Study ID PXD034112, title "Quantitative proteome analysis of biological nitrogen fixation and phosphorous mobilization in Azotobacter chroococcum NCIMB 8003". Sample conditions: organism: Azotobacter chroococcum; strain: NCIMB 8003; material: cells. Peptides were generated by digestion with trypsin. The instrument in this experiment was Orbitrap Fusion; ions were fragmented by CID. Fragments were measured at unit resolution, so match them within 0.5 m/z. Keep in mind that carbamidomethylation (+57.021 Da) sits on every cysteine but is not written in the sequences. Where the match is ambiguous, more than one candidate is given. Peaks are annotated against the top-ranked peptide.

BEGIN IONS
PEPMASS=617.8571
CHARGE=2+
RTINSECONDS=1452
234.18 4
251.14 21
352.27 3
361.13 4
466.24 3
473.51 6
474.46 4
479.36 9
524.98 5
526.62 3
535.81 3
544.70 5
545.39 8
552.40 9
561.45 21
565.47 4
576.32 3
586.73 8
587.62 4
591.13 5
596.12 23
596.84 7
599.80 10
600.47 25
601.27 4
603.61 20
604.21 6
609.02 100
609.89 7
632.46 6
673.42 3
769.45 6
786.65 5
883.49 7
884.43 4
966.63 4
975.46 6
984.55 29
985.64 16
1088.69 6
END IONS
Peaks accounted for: b2 251.14, b3 352.27, y3 361.13, b4 466.24, b9-H2O++ 479.36, y10-H2O++ 552.40, y10++ 561.45, parent-H2O++ 609.02, y6 632.46, y7 769.45, y8 883.49, y8 13C 884.43, y9-H2O 966.63, b9 975.46, y9 984.55, y9 13C 985.64, b10 1088.69
Putative peptide: LHTNHGTITLK
Estimated confidence: 0.99
Modified residues: none
Formula: C54H91N17O16
Precursor mass error: +13.5 ppm
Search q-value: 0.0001
Order not shown by the fragments: G6-I8